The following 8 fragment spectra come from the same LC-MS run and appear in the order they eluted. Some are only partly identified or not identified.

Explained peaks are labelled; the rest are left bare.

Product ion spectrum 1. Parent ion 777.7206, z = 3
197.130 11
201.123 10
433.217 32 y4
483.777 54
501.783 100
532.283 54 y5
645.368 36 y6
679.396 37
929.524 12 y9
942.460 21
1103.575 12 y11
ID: TSN[+0.9840]TTHANSISLSSGNLIVGSNR
ID confidence: 30%
Other candidates: TSNTTHAN[+0.9840]SISLSSGNLIVGSNR - 30%; something unlisted - 40%
Observed mass: 2330.140 Da

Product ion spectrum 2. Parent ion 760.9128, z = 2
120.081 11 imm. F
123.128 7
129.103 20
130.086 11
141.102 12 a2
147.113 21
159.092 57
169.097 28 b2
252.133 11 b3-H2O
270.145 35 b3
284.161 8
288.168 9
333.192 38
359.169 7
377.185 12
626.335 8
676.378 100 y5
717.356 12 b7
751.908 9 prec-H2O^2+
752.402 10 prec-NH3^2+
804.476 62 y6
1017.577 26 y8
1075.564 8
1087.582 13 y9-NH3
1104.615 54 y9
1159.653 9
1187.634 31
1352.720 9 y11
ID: PATFSNVKPLYQR
ID confidence: 99%
Modifications: none; Theoretical neutral mass: 1519.8147 Da; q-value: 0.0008; Protein: N-terminal acetyltransferase A complex subunit NAT1 (NAT1, P12945); Observed mass: 1519.811 Da; Cleavage: one end was not made by the enzyme

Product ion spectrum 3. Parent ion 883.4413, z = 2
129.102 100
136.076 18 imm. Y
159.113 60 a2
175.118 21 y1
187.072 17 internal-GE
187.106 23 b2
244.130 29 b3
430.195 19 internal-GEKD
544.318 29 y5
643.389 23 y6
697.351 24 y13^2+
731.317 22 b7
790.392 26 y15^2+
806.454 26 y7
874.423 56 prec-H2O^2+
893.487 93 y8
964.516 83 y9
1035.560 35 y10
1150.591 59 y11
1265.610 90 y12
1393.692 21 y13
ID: SVGEKDDAASYVANAIR
ID confidence: 99%
Modifications: none; Theoretical neutral mass: 1764.8642 Da; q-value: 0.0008; Protein: N-terminal acetyltransferase A complex subunit NAT1 (NAT1, P12945); Observed mass: 1764.868 Da; Cleavage: one end was not made by the enzyme

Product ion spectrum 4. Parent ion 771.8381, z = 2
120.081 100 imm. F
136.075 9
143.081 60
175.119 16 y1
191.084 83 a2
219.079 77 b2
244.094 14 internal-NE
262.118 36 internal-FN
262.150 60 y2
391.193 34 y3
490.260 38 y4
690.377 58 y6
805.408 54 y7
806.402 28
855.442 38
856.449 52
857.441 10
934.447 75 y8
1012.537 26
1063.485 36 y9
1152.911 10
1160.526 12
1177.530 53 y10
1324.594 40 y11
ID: SMFNEEDSLVESR
ID confidence: 99%
Modifications: none; Theoretical neutral mass: 1541.6668 Da; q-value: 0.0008; Protein: Eukaryotic translation initiation factor 3 subunit B (PRT1, P06103); Observed mass: 1541.662 Da; Cleavage: one end was not made by the enzyme

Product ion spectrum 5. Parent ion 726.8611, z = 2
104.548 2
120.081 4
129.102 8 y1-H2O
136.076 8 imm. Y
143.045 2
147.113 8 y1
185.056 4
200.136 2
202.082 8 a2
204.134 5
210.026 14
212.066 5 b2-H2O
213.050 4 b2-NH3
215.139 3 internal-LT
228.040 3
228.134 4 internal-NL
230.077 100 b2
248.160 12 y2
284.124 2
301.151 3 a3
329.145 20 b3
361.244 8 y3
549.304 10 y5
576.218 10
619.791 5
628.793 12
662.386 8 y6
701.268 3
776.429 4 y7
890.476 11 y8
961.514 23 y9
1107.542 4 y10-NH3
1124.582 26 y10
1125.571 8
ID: DNVYANNLGMLTK
ID confidence: 99%
Modifications: none; Theoretical neutral mass: 1451.7079 Da; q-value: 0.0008; Protein: N-alpha-acetyltransferase NAT5 (NAT5, Q08689); Observed mass: 1451.708 Da; Cleavage: one end was not made by the enzyme

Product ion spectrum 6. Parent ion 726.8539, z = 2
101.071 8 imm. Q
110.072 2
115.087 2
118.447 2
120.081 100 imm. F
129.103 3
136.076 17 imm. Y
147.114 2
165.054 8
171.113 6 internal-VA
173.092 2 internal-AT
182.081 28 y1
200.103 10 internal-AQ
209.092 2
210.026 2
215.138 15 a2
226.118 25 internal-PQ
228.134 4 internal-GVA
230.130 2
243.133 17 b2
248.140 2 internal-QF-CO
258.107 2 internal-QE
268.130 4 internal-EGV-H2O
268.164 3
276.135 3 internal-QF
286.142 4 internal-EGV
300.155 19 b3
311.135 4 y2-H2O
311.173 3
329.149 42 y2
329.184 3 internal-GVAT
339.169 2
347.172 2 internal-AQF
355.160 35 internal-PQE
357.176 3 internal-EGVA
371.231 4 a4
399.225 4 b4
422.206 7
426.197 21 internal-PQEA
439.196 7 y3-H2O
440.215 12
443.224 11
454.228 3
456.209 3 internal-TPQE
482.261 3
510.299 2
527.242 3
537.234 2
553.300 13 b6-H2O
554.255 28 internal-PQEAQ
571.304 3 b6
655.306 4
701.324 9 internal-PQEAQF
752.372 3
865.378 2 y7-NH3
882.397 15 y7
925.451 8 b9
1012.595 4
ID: IEGVATPQEAQFY
ID confidence: 99%
Modifications: none; Theoretical neutral mass: 1451.6933 Da; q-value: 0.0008; Protein: Large ribosomal subunit protein eL33B (RPL33B, P41056); Observed mass: 1451.693 Da; Cleavage: one end was not made by the enzyme

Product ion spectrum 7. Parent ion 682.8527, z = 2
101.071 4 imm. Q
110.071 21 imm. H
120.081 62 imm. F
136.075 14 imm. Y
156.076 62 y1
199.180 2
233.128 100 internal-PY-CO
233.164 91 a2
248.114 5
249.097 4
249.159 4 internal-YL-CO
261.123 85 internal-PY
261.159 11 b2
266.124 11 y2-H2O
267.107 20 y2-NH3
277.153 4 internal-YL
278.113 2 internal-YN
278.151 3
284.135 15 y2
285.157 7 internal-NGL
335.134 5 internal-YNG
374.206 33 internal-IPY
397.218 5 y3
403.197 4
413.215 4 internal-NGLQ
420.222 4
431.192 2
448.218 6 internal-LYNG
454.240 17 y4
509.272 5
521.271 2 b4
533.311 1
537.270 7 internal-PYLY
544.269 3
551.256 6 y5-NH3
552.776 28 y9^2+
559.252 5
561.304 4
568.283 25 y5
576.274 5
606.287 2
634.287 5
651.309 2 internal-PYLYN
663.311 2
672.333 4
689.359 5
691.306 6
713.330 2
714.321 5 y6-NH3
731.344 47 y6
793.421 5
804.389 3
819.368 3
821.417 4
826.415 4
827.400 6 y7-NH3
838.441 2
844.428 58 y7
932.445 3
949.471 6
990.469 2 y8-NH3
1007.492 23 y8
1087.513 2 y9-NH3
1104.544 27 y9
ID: FIPYLYNGLQH
ID confidence: 99%
Modifications: none; Theoretical neutral mass: 1363.6925 Da; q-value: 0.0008; Observed mass: 1363.691 Da; Cleavage: one end was not made by the enzyme

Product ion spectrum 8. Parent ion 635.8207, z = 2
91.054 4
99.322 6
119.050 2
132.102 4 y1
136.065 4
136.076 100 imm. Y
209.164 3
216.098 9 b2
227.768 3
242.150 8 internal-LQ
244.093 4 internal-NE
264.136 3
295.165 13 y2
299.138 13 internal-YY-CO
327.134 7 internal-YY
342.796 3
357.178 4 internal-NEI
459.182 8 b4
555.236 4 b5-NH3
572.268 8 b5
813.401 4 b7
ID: SQNEILQYYL
ID confidence: 99%
Modifications: none; Theoretical neutral mass: 1269.6241 Da; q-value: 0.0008; Protein: N-terminal acetyltransferase A complex subunit NAT1 (NAT1, P12945); Observed mass: 1269.627 Da; Cleavage: one end was not made by the enzyme

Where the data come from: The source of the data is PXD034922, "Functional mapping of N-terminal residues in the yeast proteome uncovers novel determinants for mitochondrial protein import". This one is from Saccharomyces cerevisiae. The sample: strain: BY4741; material: cells; genotype: ARD1-protein A tagged; treatment: bait Ard1p (NatA); extract: IgG affinity purification of translating ribosomes (sel-TRAP). Cleaved with trypsin. Acquired on Q Exactive with HCD.